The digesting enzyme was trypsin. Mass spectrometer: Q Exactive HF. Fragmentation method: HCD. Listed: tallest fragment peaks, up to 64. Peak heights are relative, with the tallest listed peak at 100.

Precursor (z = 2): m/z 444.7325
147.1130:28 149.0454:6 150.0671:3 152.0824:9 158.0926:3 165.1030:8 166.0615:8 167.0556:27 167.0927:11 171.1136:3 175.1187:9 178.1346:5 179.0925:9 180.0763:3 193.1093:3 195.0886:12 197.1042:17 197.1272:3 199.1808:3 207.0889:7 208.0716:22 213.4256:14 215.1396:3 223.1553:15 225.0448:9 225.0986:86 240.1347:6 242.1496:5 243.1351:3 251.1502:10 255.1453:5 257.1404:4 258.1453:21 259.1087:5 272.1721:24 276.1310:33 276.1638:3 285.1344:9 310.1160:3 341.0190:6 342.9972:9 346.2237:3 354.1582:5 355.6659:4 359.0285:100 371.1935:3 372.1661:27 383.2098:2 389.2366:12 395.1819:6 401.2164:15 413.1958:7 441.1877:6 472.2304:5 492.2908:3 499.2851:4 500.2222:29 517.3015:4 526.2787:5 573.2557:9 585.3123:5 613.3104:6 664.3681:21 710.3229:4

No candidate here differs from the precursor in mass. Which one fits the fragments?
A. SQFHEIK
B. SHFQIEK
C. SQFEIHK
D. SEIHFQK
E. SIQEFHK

Pick B, SHFQIEK.

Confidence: secure
Assignments:
b2 225.0986
b4 500.2222
y1 147.1130
b3 372.1661
y5 664.3681
y2-H2O 258.1453
a2 197.1042
y6(2+) 401.2164
y3 389.2366
b2-H2O 207.0889
internal HFQ 413.1958
b5 613.3104
a4 472.2304
a5 585.3123
b3-H2O 354.1582
internal HFQI 526.2787
y4-H2O 499.2851
y4 517.3015
internal QIE 371.1935